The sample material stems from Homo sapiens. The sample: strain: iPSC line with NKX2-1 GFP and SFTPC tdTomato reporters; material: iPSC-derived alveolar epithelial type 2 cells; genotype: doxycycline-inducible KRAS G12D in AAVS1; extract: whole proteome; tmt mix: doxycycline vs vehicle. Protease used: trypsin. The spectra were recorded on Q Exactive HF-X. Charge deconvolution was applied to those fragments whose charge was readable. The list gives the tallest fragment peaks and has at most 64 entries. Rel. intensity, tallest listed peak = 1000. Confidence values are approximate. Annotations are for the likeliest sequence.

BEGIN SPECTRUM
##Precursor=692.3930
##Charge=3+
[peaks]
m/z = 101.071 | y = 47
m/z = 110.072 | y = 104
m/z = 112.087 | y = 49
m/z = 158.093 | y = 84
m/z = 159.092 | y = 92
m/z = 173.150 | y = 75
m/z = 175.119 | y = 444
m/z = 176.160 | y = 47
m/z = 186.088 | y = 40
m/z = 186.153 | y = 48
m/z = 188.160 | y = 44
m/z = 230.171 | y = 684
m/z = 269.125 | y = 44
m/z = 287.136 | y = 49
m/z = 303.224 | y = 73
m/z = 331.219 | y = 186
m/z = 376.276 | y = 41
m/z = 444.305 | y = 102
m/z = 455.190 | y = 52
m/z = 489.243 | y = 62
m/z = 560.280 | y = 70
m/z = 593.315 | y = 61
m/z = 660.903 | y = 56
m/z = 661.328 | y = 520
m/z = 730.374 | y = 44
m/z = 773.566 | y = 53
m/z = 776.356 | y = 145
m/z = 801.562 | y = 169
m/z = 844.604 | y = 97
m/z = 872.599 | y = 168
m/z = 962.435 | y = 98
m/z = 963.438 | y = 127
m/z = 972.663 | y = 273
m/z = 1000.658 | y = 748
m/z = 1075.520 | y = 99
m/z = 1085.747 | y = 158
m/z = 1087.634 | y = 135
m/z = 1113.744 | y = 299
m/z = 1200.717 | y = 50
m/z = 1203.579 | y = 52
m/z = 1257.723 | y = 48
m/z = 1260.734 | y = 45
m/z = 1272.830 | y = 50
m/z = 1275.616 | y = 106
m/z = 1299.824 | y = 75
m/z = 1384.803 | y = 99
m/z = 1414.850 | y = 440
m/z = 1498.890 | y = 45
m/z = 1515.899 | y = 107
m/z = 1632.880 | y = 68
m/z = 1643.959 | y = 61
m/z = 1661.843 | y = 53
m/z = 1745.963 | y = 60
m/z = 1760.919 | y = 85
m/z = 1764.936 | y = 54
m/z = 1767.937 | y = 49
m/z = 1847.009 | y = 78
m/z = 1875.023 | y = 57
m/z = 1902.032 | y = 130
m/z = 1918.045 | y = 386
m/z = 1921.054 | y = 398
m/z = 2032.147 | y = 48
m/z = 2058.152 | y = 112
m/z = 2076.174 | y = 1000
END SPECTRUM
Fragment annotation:
101.071	immonium Q
112.087	immonium R-NH3
158.093	y1-NH3
159.092	immonium W
175.119	y1
186.088	int GQ
230.171	tag ion
287.136	y2-NH3
303.224	a1
331.219	b1
444.305	b2
489.243	y4
560.280	y5
661.328	y6
773.566	a3
776.356	y7
801.562	b3
844.604	a4
872.599	b4
962.435	y8
972.663	a5
1000.658	b5
1075.520	y9
1085.747	a6
1113.744	b6
1203.579	y10
1299.824	b7
1414.850	b8
1515.899	b9
1643.959	b11
Call: (tmt)-TIK(tmt)AQIWDTAGQER, 0.99
Mods: a TMT 6/10/11-plex tag on the N-terminus and a TMT 6/10/11-plex tag on K3 | Formula: C86[13C]8H153N23[15N]2O27 | Calculated monoisotopic mass: 2074.1577 Da | Error: -0.2 ppm | Share of listed intensity explained: 59%